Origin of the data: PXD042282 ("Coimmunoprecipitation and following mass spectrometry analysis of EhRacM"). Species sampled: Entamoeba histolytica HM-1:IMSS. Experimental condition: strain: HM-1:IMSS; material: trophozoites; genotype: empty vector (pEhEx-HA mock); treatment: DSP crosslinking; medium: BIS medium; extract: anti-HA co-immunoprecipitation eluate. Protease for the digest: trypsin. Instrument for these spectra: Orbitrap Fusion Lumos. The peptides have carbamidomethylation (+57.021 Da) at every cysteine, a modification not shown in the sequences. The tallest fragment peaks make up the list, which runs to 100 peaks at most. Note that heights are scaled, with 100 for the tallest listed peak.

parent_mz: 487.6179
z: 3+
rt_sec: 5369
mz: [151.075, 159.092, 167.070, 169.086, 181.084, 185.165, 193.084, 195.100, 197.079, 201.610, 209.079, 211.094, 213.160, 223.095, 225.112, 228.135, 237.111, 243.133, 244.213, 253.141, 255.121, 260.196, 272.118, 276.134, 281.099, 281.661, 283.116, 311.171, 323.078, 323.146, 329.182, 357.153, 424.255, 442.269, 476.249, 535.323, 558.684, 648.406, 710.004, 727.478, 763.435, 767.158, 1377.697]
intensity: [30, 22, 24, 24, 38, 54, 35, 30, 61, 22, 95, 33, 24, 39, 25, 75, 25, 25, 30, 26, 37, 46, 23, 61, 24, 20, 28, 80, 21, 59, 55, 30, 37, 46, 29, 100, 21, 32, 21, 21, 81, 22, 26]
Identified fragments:
- 535.323: y4
- 311.171: b3-18
- 228.135: b2
- 329.182: b3
- 260.196: y2
- 442.269: b4
- 424.255: b4-18
- 648.406: y5
Candidate: INTILEEIFQIK (prob. 99%)
Elemental formula: C68H113N15O20
Calculated mass: 1459.8286 Da
Matched intensity: 28%
Protein: NAD-dependent epimerase/dehydratase domain-containing protein (EHI_098800, C4M882)
Position in protein: 253-264
Species: Entamoeba histolytica
Observed mass: 1459.832 Da